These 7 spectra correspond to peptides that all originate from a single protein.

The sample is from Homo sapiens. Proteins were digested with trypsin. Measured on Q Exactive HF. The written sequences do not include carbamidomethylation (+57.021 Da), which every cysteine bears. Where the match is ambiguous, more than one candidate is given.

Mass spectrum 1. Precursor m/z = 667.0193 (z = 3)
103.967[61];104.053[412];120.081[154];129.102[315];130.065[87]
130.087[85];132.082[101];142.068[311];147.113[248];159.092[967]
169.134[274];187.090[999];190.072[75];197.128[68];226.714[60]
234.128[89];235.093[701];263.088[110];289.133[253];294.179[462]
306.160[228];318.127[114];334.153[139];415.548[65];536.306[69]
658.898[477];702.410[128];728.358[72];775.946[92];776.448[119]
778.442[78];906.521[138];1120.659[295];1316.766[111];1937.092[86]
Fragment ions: 104.053 is immonium M | 120.081 is immonium F | 129.102 is y1-H2O | 130.087 is y1-NH3 | 147.113 is y1 | 159.092 is immonium W | 169.134 is int. PV-CO | 197.128 is int. PV | 235.093 is a2 | 263.088 is b2 | 294.179 is y2 | 306.160 is int. WF-CO | 318.127 is int. MW | 334.153 is int. WF | 536.306 is y4 | 658.898 is y11(2+) | 702.410 is y12(2+) | 775.946 is y13(2+) | 776.448 is y13(2+) isotope | 778.442 is y6 | 906.521 is y7 | 1120.659 is y9 | 1316.766 is y11
Top candidate: MMWFSPVTLKELLEFK
Estimated confidence: 0.99
Other possibilities: -

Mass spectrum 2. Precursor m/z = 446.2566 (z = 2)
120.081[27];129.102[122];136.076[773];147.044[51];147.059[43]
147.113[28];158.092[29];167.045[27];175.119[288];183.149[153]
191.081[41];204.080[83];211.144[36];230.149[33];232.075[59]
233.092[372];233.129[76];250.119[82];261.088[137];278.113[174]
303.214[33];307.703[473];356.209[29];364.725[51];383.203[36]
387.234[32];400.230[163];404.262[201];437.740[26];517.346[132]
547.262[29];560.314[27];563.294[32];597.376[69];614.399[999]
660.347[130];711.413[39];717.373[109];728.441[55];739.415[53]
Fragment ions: 136.076 is immonium Y | 158.092 is y1-NH3 | 175.119 is y1 | 183.149 is int. PI-CO | 211.144 is int. PI | 230.149 is int. TK | 250.119 is a2 | 261.088 is b2-NH3 | 278.113 is b2 | 303.214 is y2 | 307.703 is y5(2+) | 356.209 is y6-NH3(2+) | 364.725 is y6(2+) | 387.234 is y3-NH3 | 404.262 is y3 | 437.740 is parent-NH3(2+) | 517.346 is y4 | 597.376 is y5-NH3 | 614.399 is y5 | 711.413 is y6-NH3 | 728.441 is y6
Top candidate: YNPITKR
Estimated confidence: 0.99
Other possibilities: -

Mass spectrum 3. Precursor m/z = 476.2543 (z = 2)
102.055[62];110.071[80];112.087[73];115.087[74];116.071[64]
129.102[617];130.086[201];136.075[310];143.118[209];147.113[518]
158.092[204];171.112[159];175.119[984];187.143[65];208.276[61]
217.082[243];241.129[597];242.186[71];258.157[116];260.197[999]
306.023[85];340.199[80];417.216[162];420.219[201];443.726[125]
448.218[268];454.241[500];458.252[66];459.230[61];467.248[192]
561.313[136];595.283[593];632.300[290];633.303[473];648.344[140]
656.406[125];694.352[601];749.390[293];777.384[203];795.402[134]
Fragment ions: 102.055 is immonium E | 112.087 is immonium R-NH3 | 158.092 is y1-NH3 | 175.119 is y1 | 217.082 is int. SE | 241.129 is b2-NH3 | 258.157 is b2 | 340.199 is b3-NH3 | 417.216 is y7-NH3(2+) | 448.218 is y4 | 467.248 is parent-H2O(2+) | 561.313 is b5 | 595.283 is y5 | 648.344 is b6 | 694.352 is y6 | 749.390 is a7 | 777.384 is b7
Top candidate: TRVFGSER
Estimated confidence: 0.99
Other possibilities: -

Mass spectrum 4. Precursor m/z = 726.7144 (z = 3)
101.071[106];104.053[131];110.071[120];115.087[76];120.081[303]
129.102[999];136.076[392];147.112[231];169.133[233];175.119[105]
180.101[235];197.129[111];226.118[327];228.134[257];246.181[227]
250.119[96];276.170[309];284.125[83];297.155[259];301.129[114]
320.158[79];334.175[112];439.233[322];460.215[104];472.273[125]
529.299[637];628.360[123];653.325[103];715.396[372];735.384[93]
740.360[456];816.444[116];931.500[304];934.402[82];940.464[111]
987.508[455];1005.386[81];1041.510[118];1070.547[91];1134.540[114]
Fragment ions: 101.071 is immonium Q | 104.053 is immonium M | 120.081 is immonium F | 129.102 is y1-H2O | 136.076 is immonium Y | 147.112 is y1 | 169.133 is int. PV-CO | 197.129 is int. PV | 226.118 is int. PQ | 246.181 is y2 | 276.170 is b2 | 284.125 is int. GPE | 297.155 is int. PQA | 439.233 is b3 | 460.215 is int. YPQA | 472.273 is y4 | 529.299 is y5 | 628.360 is y6 | 715.396 is y7 | 735.384 is b6 | 816.444 is y8 | 931.500 is b8 | 987.508 is y10 | 1070.547 is y11-CH4SO | 1134.540 is y11
Top candidate: FKYPQAPVIM[+15.9949]GNTSVGPEVK
Estimated confidence: 0.99
Other possibilities: -

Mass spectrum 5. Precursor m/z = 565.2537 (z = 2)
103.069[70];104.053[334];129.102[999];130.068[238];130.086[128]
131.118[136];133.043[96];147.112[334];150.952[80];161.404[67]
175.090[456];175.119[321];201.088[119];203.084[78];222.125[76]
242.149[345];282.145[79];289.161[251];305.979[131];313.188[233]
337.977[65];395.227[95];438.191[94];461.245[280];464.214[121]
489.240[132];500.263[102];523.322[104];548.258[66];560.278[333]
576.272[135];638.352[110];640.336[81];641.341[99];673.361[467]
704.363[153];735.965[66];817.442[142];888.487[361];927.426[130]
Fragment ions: 104.053 is immonium M | 129.102 is y1-H2O | 130.086 is y1-NH3 | 133.043 is immonium C(cam) | 147.112 is y1 | 175.090 is a2 | 203.084 is b2 | 395.227 is y3 | 464.214 is y7(2+) | 523.322 is y4 | 638.352 is y5 | 927.426 is y7
Top candidate: MACEDKFTK
Estimated confidence: 0.99
Other possibilities: -

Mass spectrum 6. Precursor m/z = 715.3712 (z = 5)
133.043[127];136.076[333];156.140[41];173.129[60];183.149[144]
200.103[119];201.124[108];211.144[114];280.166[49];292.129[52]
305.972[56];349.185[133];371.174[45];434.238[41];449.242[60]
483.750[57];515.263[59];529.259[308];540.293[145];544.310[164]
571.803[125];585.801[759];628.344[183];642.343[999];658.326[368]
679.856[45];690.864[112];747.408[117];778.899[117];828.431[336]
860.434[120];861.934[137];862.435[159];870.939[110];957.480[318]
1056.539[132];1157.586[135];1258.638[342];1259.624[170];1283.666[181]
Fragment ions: 133.043 is immonium C(cam) | 136.076 is immonium Y | 173.129 is int. SL-CO | 183.149 is int. IP-CO | 200.103 is int. GAA | 201.124 is int. SL | 211.144 is int. IP | 292.129 is int. YGA | 371.174 is int. PIC | 449.242 is b8(2+) | 529.259 is b9(2+) | 544.310 is b4 | 585.801 is b10(2+) | 642.343 is b11(2+) | 658.326 is y6 | 690.864 is b12(2+) | 747.408 is b13(2+) | 778.899 is y16(2+) | 828.431 is y8 | 860.434 is y17(2+) | 861.934 is b15-H2O(2+) | 862.435 is b15-NH3(2+) | 870.939 is b15(2+) | 957.480 is y9 | 1056.539 is y10 | 1157.586 is y11 | 1258.638 is y12 | 1283.666 is b11
Top candidate: IRHHPANACLIPICSLYGAAVTTVEGIGSTHTR
Estimated confidence: 0.99
Other possibilities: -

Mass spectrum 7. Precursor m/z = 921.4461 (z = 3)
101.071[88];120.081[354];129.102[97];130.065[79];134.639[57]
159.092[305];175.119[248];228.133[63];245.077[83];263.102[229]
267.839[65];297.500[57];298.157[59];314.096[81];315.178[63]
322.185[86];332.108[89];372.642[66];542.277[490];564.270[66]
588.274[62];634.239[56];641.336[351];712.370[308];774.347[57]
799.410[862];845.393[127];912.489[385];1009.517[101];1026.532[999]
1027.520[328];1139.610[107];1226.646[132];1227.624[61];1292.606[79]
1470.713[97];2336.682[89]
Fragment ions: 101.071 is immonium Q | 120.081 is immonium F | 159.092 is immonium W | 175.119 is y1 | 228.133 is int. IN | 245.077 is int. DE | 263.102 is int. FD | 314.096 is int. DES-H2O | 315.178 is int. WK | 322.185 is y2 | 332.108 is int. DES | 542.277 is y4 | 564.270 is b10-H2O(2+) | 588.274 is b5 | 641.336 is y5 | 712.370 is y6 | 774.347 is b6 | 799.410 is y7 | 845.393 is b7 | 912.489 is y8 | 1009.517 is y9-NH3 | 1026.532 is y9 | 1139.610 is y10 | 1226.646 is y11 | 1292.606 is b11 | 1470.713 is y13
Top candidate: GTWKDWAQTAFDESINLSAVGYFR
Estimated confidence: 0.99
Other possibilities: -

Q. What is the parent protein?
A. Aldehyde oxidase (AOX1, Q06278).

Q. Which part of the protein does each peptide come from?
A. YNPITKR (59-65), IRHHPANACLIPICSLYGAAVTTVEGIGSTHTR (66-98), TRVFGSER (233-240), MMWFSPVTLKELLEFK (241-256), FKYPQAPVIMGNTSVGPEVK (257-276), GTWKDWAQTAFDESINLSAVGYFR (1120-1143), MACEDKFTK (1313-1321).

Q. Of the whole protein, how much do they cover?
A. In residues: 117 of 1338, or 9%.